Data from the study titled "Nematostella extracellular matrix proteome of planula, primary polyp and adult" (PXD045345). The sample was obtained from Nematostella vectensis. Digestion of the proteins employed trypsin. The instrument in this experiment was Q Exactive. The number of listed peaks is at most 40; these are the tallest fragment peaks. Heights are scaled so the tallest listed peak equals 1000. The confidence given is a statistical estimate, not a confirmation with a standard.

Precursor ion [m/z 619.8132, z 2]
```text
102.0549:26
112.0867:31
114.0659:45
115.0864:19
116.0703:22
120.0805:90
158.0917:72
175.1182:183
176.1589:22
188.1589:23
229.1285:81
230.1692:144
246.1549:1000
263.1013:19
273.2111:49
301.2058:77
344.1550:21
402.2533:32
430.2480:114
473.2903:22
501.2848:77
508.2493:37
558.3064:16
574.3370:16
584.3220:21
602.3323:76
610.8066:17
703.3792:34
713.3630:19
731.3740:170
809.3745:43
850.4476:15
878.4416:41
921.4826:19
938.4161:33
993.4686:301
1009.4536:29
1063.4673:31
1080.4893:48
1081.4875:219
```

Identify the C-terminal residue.
Arginine, written R.

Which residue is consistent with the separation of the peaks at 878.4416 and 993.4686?
The separation is 115.0270, consistent with aspartate (D) at residue mass 115.0269.

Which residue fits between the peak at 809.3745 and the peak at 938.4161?
Observed 129.0416, residue mass 129.0426, matched to glutamate (E).

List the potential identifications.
{"(+229.16)-AEATEFDAR": "99%"}

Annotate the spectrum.
y1 175.12
y2 246.15
y4 508.25
y7 809.37
y8 938.42
b1 301.21
b2 430.25
b3 501.28
b4 602.33
b5 731.37
b6 878.44
b7 993.47
y1-17 158.09
y2-17 229.13
y3-17 344.16
b4-18 584.32
b5-18 713.36
a1 273.21
a2 402.25
a3 473.29
a4 574.34
a5 703.38
a6 850.45
p-18^2 610.81
int. FD 263.10
imm. E 102.05
imm. R-17 112.09
imm. F 120.08
cleaved tag 230.17

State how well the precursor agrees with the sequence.
The theoretical value, m/z 619.8144, yields a relative error of -1.9 ppm.

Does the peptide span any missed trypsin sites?
It has none.

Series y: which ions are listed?
y1, y2, y4, y7 and y8.